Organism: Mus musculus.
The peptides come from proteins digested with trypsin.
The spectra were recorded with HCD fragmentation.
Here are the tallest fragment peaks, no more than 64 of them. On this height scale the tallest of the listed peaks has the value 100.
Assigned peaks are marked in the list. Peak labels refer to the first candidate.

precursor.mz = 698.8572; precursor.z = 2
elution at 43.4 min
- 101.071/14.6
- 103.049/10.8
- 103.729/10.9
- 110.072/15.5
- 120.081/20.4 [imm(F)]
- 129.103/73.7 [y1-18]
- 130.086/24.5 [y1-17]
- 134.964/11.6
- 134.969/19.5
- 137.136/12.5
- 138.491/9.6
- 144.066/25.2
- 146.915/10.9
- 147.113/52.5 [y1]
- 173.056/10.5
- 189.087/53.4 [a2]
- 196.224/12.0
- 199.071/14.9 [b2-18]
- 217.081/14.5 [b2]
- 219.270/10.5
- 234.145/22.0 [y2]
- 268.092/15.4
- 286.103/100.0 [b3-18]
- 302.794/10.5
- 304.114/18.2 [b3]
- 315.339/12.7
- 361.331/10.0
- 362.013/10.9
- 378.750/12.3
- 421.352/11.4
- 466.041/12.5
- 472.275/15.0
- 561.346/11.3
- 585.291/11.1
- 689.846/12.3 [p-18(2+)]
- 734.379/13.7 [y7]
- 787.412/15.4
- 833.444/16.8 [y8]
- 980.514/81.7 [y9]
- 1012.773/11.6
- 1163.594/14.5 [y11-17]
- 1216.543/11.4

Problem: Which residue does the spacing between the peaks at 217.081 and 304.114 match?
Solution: Here the gap is 87.033, a match for serine (S) with its residue mass of 87.032.

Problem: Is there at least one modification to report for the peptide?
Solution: None.

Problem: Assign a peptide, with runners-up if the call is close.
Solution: DTSLFVREGASSK
Estimated probability: 99%

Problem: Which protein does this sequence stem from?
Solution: Sterile alpha motif domain-containing protein 9-like (Samd9l, Q69Z37), residues 334 to 346.

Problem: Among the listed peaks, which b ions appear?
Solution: b2 and b3.